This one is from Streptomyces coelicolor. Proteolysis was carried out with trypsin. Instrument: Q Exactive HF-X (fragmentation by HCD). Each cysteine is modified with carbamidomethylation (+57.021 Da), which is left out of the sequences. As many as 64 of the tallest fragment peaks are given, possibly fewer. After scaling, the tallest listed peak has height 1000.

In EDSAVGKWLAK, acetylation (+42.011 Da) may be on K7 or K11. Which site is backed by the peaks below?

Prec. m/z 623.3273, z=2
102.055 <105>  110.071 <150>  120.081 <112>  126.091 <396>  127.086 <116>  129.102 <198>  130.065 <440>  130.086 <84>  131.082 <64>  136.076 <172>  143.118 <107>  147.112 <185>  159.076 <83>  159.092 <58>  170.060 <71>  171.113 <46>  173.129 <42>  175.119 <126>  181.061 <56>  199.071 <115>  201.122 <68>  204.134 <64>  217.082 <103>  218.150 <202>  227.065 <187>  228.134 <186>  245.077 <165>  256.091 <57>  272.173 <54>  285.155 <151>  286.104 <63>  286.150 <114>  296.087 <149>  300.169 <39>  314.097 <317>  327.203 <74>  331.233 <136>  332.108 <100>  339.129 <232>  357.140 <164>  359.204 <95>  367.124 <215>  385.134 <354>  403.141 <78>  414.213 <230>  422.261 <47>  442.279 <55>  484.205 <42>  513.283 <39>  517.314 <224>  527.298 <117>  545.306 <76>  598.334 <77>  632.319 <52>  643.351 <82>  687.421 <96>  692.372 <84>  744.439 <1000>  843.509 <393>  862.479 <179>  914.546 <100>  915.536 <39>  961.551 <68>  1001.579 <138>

On the basis of y1 at 147.112, y2 at 218.150 and y4 at 517.314, the site that fits is K7, not K11. K7 is the site: EDSAVGK[Acetyl]WLAK.

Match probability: 0.99
Identified fragments:
- 102.055: a1
- 126.091: immonium K(ac)-NH3
- 129.102: y1-H2O
- 130.086: y1-NH3
- 131.082: internal-SA-CO
- 143.118: immonium K(ac)
- 147.112: y1
- 159.076: internal-SA
- 159.092: immonium W
- 171.113: internal-AV
- 201.122: y2-NH3
- 217.082: a2
- 218.150: y2
- 227.065: b2-H2O
- 228.134: internal-GK[Acetyl]
- 245.077: b2
- 272.173: internal-WL-CO
- 300.169: internal-WL
- 314.097: b3-H2O
- 327.203: internal-VGK[Acetyl]
- 331.233: y3
- 332.108: b3
- 385.134: b4-H2O
- 403.141: b4
- 414.213: internal-GK[Acetyl]W
- 422.261: y7++
- 484.205: b5-H2O
- 513.283: internal-VGK[Acetyl]W
- 517.314: y4
- 527.298: internal-GK[Acetyl]WL
- 687.421: y5
- 744.439: y6
- 843.509: y7
- 914.546: y8
- 1001.579: y9